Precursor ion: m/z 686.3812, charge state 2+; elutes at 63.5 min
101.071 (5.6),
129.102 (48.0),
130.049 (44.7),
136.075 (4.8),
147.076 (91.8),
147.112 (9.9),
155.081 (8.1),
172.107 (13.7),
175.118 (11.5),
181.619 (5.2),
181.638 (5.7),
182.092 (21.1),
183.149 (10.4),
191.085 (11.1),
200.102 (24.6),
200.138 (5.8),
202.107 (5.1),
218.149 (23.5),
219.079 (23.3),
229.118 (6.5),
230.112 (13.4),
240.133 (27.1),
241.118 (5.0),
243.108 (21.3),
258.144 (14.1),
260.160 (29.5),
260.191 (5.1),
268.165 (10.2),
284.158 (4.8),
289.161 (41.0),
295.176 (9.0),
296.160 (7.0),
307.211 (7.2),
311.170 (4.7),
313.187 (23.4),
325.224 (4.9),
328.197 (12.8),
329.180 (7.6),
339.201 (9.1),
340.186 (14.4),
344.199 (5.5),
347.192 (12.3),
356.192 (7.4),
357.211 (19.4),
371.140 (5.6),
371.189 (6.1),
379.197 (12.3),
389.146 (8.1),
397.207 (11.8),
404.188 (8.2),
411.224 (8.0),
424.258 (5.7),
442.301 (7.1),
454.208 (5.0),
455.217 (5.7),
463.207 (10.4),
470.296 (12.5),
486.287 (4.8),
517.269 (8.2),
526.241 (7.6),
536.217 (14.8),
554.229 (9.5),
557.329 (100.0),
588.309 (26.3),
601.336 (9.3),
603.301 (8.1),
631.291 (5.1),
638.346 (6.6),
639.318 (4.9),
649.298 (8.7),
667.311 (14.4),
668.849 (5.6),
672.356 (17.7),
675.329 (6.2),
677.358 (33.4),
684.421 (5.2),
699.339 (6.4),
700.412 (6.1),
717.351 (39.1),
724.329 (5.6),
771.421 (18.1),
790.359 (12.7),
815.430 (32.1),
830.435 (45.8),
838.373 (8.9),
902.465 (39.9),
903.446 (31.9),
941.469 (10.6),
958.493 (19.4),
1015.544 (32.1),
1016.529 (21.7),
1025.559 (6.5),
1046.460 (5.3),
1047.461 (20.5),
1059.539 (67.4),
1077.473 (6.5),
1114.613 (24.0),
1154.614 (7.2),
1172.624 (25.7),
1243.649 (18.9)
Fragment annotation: 557.33 is y5, 129.10 is y1-H2O, 902.47 is y8, 1015.54 is y9, 815.43 is b7, 240.13 is b2-H2O, 1114.61 is y10, 218.15 is y2, 357.21 is b3, 1243.65 is y11, 771.42 is y7, 672.36 is y6, 340.19 is b3-NH3, 258.14 is b2, 470.30 is b4, 347.19 is y3, 147.11 is y1, 601.34 is b5, 339.20 is b3-H2O, 411.22 is internal-PLEA, 329.18 is y3-H2O, 1154.61 is b10, 442.30 is a4, 1025.56 is b9, 700.41 is b6, 200.14 is y2-H2O, 344.20 is internal-VIM, 241.12 is b2-NH3
Interpretation: KEVIMVDPLEAK (confidence 0.99)
Mods: none
Elemental formula: C61H106N14O19S
Monoisotopic mass: 1370.7479 Da
Matched intensity: 34%
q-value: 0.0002
Residues the ladder does not order: P8-L9

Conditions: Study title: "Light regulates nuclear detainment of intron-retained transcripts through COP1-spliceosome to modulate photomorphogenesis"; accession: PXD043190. Organism of origin: Arabidopsis thaliana. Sample conditions: genotype: DCS3 overexpression (HA tag); treatment: immunoprecipitation bait DCS3 (HA tag). Proteolysis was carried out with trypsin. Recorded with HCD fragmentation (instrument: Orbitrap Fusion).